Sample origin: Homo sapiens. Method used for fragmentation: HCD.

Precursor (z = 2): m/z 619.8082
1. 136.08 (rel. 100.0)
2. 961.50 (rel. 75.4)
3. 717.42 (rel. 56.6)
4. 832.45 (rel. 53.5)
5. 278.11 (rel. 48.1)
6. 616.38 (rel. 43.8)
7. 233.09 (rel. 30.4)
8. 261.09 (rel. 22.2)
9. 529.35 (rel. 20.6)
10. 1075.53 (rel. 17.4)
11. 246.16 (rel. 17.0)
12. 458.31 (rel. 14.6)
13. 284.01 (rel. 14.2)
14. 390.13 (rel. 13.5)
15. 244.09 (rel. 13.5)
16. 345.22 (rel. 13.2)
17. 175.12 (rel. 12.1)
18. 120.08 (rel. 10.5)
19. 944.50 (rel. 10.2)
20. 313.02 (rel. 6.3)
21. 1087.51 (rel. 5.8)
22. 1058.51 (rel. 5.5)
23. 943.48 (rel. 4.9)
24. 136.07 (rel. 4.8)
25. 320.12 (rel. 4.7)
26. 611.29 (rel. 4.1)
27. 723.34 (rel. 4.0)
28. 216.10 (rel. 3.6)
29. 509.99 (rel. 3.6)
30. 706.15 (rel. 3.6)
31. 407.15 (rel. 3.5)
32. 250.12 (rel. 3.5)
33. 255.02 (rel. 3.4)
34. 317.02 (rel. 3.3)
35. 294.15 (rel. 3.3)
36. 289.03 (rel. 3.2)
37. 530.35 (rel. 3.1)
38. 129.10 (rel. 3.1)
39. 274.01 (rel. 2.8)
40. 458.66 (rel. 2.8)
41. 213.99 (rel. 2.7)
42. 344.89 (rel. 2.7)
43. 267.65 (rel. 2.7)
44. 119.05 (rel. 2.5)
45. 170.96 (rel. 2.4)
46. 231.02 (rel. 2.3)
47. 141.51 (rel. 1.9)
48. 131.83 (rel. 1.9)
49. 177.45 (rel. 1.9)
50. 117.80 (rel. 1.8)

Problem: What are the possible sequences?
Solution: YNEDTSALVAR
Posterior probability: 90%

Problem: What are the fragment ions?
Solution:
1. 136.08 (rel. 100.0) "Imm-Y"
2. 961.50 (rel. 75.4) "y9"
3. 717.42 (rel. 56.6) "y7"
4. 832.45 (rel. 53.5) "y8"
5. 278.11 (rel. 48.1) "b2"
6. 616.38 (rel. 43.8) "y6"
7. 233.09 (rel. 30.4) "?"
8. 261.09 (rel. 22.2) "b2-NH3"
9. 529.35 (rel. 20.6) "y5"
10. 1075.53 (rel. 17.4) "y10"
11. 246.16 (rel. 17.0) "y2"
12. 458.31 (rel. 14.6) "y4"
13. 284.01 (rel. 14.2) "?"
14. 390.13 (rel. 13.5) "b3-NH3"
15. 244.09 (rel. 13.5) "NE internal"
16. 345.22 (rel. 13.2) "y3"
17. 175.12 (rel. 12.1) "y1"
18. 120.08 (rel. 10.5) "?"
19. 944.50 (rel. 10.2) "?"
20. 313.02 (rel. 6.3) "?"
21. 1087.51 (rel. 5.8) "?"
22. 1058.51 (rel. 5.5) "y10-NH3"
23. 943.48 (rel. 4.9) "y9-H2O"
24. 136.07 (rel. 4.8) "?"
25. 320.12 (rel. 4.7) "?"
26. 611.29 (rel. 4.1) "parent-NH3^2+"
27. 723.34 (rel. 4.0) "?"
28. 216.10 (rel. 3.6) "NE-CO internal"
29. 509.99 (rel. 3.6) "?"
30. 706.15 (rel. 3.6) "?"
31. 407.15 (rel. 3.5) "b3"
32. 250.12 (rel. 3.5) "a2"
33. 255.02 (rel. 3.4) "?"
34. 317.02 (rel. 3.3) "?"
35. 294.15 (rel. 3.3) "?"
36. 289.03 (rel. 3.2) "?"
37. 530.35 (rel. 3.1) "?"
38. 129.10 (rel. 3.1) "?"
39. 274.01 (rel. 2.8) "?"
40. 458.66 (rel. 2.8) "?"
41. 213.99 (rel. 2.7) "?"
42. 344.89 (rel. 2.7) "?"
43. 267.65 (rel. 2.7) "?"
44. 119.05 (rel. 2.5) "?"
45. 170.96 (rel. 2.4) "?"
46. 231.02 (rel. 2.3) "?"
47. 141.51 (rel. 1.9) "?"
48. 131.83 (rel. 1.9) "?"
49. 177.45 (rel. 1.9) "?"
50. 117.80 (rel. 1.8) "?"